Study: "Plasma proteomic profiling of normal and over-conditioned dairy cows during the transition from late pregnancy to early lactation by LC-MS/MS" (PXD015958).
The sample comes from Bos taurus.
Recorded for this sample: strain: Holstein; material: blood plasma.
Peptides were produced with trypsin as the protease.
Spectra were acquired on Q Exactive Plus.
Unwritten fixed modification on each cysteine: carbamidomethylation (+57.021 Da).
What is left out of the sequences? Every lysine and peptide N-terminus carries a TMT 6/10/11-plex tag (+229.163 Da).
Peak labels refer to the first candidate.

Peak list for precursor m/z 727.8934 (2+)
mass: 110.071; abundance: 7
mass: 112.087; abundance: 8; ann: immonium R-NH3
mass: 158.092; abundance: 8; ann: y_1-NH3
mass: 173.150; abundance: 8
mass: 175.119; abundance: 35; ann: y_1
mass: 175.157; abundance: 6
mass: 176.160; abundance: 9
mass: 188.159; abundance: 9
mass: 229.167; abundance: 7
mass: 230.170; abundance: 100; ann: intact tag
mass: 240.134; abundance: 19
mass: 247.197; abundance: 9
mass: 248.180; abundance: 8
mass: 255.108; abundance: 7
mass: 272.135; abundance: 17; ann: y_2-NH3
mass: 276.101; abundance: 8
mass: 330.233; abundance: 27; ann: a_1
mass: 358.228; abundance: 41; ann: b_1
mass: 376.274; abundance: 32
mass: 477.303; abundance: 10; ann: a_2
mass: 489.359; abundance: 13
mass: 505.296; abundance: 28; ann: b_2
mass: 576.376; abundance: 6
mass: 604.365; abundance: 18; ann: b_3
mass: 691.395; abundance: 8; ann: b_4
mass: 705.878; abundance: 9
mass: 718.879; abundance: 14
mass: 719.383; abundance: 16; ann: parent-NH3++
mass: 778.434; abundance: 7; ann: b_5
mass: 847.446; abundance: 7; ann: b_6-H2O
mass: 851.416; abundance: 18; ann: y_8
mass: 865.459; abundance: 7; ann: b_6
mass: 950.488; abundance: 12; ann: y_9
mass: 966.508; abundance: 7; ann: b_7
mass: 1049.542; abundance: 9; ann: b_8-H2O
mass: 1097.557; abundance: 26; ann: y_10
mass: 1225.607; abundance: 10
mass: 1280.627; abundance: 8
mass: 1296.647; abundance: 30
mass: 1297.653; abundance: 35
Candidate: QFVSSSTTVNR - 99%
Mods: only the fixed ones | Elemental formula: C59[13C]4H104N17[15N]O21 | Calculated monoisotopic mass: 1453.7728 Da | Mass error: -0.4 ppm | Bonds covered: 8 of 10 | Protein: Fibrinogen alpha chain (FGA, P02672) | Protein positions: 550-560 | Protein's organism: Bos taurus | Neutral mass: 1453.772 Da